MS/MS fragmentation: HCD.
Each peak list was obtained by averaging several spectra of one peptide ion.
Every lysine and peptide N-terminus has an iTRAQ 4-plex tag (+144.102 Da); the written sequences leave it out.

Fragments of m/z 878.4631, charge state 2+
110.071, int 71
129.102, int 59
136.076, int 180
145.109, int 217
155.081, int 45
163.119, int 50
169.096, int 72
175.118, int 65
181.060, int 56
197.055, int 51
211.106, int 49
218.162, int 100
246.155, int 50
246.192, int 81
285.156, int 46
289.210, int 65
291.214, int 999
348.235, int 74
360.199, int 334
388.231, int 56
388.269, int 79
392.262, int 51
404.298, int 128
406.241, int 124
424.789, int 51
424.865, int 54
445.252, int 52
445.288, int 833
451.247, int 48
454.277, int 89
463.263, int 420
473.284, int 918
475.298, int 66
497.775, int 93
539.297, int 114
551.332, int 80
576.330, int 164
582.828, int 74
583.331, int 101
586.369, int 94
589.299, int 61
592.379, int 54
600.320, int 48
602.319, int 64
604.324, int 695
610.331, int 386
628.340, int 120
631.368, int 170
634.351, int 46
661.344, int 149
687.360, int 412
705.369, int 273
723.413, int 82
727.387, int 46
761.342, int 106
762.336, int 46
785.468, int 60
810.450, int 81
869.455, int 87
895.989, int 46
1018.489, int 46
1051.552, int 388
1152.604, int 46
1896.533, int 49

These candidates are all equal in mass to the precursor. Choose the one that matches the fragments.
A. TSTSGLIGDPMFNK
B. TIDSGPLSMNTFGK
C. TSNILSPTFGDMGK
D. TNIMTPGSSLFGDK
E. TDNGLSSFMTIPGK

D - TNIMTPGSSLFGDK. Ion types: b and y; matched: 2 for A, 3 for B, 3 for C, 13 for D and 4 for E.

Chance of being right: 99%
Peak labels: 291.214 [y1] | 473.284 [b3] | 445.288 [a3] | 604.324 [b4] | 463.263 [y3] | 687.360 [b5-H2O] | 1051.552 [y9] | 610.331 [y4] | 360.199 [b2] | 705.369 [b5] | 145.109 [cleaved tag] | 576.330 [a4] | 406.241 [y2] | 218.162 [a1] | 869.455 [parent-H2O 2+] | 723.413 [y5] | 810.450 [y6] | 589.299 [PGSSLF internal] | 388.231 [y2-H2O] | 445.252 [y3-H2O] | 246.155 [b1] | 1152.604 [y10] | 155.081 [PG internal]